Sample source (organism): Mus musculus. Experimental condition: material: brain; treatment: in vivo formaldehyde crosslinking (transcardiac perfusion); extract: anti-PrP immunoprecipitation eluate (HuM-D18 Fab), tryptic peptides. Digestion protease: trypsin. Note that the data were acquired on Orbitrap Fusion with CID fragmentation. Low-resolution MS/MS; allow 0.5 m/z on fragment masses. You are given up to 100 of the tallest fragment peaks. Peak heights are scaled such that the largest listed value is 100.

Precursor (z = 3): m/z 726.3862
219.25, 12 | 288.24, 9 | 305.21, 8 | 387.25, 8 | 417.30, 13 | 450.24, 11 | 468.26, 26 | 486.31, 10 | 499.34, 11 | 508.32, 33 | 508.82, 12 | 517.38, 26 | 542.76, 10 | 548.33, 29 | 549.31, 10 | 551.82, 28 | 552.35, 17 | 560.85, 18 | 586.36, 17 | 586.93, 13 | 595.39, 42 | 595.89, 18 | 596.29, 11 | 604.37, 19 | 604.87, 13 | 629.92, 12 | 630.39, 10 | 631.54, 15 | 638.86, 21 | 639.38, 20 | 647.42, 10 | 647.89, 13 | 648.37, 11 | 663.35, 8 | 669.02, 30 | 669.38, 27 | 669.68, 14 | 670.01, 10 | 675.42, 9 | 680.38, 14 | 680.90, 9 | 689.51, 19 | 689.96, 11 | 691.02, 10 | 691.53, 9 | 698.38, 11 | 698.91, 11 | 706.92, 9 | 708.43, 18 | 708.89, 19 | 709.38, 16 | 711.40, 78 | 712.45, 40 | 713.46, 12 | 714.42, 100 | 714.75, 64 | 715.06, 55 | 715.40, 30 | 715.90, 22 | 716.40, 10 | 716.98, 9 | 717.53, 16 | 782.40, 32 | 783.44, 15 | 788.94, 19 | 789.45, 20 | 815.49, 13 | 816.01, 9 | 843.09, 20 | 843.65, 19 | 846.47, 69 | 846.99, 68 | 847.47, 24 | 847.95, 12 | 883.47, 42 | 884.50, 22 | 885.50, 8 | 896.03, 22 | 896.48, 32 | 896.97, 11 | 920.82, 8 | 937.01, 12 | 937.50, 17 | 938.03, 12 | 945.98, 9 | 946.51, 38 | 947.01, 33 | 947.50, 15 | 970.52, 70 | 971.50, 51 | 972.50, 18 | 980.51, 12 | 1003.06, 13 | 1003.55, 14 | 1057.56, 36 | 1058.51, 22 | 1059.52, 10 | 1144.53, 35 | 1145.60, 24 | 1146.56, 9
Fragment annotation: y2 (288.24), b4 (387.25), y3 (417.30), b5 (486.31), b7^2 (517.38), y4 (548.33), y4 13C (549.31), b8^2 (560.85), b9-H2O^2 (595.39), b9^2 (604.37), b10^2 (647.89), y15^3 (669.02), y5 (711.40), y5 13C (712.45), y11^2 (788.94), b13^2 (815.49), y12^2 (846.47), y7 (883.47), y7 13C (884.50), y13^2 (896.03), y14^2 (946.51), y8 (970.52), y8 13C (971.50), y15^2 (1003.06), y9 (1057.56), y9 13C (1058.51), y10 (1144.53), y10 13C (1145.60)
Interpretation: ATLTVDK(+304.21)SSSATYMELR
Posterior probability: 0.95
Formula: C86[13C]7H157N24[15N]O32S
Monoisotopic mass: 2176.1352 Da
Bond coverage: 13 of 16
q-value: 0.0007
Protein's organism: Mus musculus